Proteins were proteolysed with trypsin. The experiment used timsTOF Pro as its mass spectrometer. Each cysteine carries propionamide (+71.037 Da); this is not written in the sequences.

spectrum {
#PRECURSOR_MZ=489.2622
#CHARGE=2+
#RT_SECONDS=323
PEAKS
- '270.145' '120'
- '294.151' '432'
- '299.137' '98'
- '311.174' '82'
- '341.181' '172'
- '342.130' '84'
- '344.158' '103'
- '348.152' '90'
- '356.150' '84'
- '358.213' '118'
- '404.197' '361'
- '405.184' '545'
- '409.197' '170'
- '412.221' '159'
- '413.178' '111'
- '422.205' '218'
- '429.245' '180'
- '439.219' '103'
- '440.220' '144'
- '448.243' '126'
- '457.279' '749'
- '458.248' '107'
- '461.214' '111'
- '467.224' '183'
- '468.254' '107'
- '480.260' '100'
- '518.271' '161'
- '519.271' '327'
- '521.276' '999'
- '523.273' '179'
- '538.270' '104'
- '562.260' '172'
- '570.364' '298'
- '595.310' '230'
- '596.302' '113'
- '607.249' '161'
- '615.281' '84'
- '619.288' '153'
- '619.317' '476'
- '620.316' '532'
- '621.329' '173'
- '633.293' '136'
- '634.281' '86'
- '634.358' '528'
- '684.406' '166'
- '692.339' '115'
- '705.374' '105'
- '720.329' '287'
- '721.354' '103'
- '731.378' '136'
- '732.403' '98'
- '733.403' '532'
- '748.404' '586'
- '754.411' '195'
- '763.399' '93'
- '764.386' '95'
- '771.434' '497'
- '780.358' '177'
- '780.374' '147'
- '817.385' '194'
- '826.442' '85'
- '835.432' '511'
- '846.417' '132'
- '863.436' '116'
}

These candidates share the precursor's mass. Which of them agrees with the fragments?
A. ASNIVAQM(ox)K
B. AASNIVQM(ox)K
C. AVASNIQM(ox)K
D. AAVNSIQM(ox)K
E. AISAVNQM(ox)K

B, namely AASNIVQM(ox)K. Matches (b and y ions) = 2 for A, 7 for B, 2 for C, 3 for D and 2 for E.

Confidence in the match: very strong, 99%
Labelled peaks:
ion	m/z
y2	294.151
b4	344.158
y3-H2O	404.197
y3-NH3	405.184
y3	422.205
b5-NH3	440.220
y4-CH4SO	457.279
precursor-H2O++	480.260
y4	521.276
y5-CH4SO	570.364
y5	634.358
y6-CH4SO	684.406
y6-NH3	731.378
y6	748.404
y7-CH4SO	771.434
y7	835.432